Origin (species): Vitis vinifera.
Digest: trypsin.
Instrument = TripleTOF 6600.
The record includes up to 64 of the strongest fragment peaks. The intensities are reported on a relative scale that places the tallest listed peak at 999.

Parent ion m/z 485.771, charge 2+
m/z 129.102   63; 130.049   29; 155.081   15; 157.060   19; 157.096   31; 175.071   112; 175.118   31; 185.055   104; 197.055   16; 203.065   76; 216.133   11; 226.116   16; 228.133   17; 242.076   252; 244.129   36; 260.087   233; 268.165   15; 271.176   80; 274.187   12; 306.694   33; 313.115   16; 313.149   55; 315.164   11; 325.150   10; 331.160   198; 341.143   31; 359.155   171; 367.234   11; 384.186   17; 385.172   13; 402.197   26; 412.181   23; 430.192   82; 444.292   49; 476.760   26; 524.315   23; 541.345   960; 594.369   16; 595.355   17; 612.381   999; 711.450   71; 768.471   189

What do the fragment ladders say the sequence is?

The uncharged mass of the precursor at m/z 485.771 (2+) is 969.527 Da.

With water plus a proton (19.018) as the starting point, the y ladder from the C-terminus reads:
y1 175.118: +156.100 = R
y2 274.187: +99.069 = V
y4 444.292: +170.105 = a gap, perhaps A + V, or G + L/I
y5 541.345: +97.053 = P
y6 612.381: +71.036 = A
y7 711.450: +99.069 = V
y8 768.471: +57.021 = G
MH+ minus the last y ion: 202.06 = a gap, perhaps A + M, or D + S

We read the b series from the N-terminus, starting from a proton (1.007):
b2 203.065: +202.058 = a gap, perhaps A + M, or D + S
b3 260.087: +57.022 = G
b4 359.155: +99.068 = V
b5 430.192: +71.037 = A

That gives (202.058 Da)GVAP(170.105 Da)VR; these steps do not settle the rest.

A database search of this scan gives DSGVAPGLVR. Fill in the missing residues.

202.058 Da is DS, whose residues add up to 202.059.
170.105 Da is GL, whose residues add up to 170.106.
The whole peptide comes to 969.524 Da, against 969.527 measured.

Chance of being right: 99%
Ions assigned: y6 612.381, y5 541.345, b3-H2O 242.076, b3 260.087, a4 331.160, y8 768.471, b4 359.155, a2 175.071, b2-H2O 185.055, b5 430.192, y5(2+) 271.176, b2 203.065, y7 711.450, int(GV-CO) 129.102, y4 444.292, int(SGV) 244.129, y6(2+) 306.694, int(GV) 157.096, y1 175.118, b4-H2O 341.143, prec-H2O(2+) 476.760, a5 402.197, b5-H2O 412.181, y5-NH3 524.315, int(GVA) 228.133, y6-NH3 595.355, int(APG) 226.116, int(VAP) 268.165, int(PG) 155.081, y2 274.187, int(PGLV) 367.234, int(SGVA) 315.164